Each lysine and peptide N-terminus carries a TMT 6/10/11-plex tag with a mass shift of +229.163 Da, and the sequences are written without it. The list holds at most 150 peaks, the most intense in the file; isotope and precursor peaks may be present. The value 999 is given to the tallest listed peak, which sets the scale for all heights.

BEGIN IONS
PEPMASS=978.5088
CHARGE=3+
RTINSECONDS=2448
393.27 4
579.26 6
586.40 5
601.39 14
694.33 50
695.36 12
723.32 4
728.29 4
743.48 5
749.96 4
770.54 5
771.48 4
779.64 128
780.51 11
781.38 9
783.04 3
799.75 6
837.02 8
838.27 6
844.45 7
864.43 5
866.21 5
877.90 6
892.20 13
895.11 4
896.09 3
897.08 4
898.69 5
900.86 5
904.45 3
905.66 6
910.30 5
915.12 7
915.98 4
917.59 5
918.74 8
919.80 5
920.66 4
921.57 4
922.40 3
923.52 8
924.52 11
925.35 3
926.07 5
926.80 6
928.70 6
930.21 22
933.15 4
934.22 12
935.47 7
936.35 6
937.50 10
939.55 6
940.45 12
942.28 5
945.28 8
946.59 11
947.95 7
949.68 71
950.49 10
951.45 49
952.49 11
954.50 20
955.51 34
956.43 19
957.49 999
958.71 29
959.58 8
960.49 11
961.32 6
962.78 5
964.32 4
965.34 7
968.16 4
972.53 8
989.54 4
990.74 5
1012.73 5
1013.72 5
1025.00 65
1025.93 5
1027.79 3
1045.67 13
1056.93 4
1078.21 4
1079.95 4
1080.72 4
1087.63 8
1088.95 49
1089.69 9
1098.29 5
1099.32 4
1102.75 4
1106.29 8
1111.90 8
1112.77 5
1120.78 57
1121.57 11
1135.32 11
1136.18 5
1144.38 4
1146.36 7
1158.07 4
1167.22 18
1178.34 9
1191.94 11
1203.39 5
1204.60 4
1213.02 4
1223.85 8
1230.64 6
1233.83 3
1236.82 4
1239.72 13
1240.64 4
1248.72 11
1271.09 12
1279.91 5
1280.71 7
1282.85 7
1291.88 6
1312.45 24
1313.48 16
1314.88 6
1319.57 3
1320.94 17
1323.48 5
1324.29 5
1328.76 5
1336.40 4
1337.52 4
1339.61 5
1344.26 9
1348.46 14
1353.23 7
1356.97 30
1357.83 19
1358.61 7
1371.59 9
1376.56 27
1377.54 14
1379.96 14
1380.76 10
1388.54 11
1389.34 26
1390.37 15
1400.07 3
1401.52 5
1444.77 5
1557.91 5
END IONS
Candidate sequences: {"YGEDSGLM[Oxidation]YDLKDQGGELLSLR": "high, 90%"}
Mods: oxidation on M8
Precursor mass error: +5.2 ppm
Share of listed intensity explained: 15%
Protein match: Histidine--tRNA ligase, mitochondrial (HARS2, P49590)
Location: 108-129
Observed mass: 2932.505 Da
Residues the ladder does not order: Y1-D4, S5-L7, M8-D10, L11-R22
Fragment annotation: 779.64 = y12++, 1120.78 = y18++, 694.33 = b4+, 951.45 = b7+, 1376.56 = b10+, 955.51 = y9-NH3+, 695.36 = b4+ iso1, 952.49 = b7+ iso1, 956.43 = y9-NH3+ iso1, 1377.54 = b10+ iso1

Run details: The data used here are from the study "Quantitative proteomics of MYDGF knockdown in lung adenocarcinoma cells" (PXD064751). This sample is of Homo sapiens origin. Proteins were proteolysed with trypsin. Note that the data were acquired on Orbitrap Fusion Lumos with CID fragmentation. MS2 resolution: low (0.5 m/z tolerance).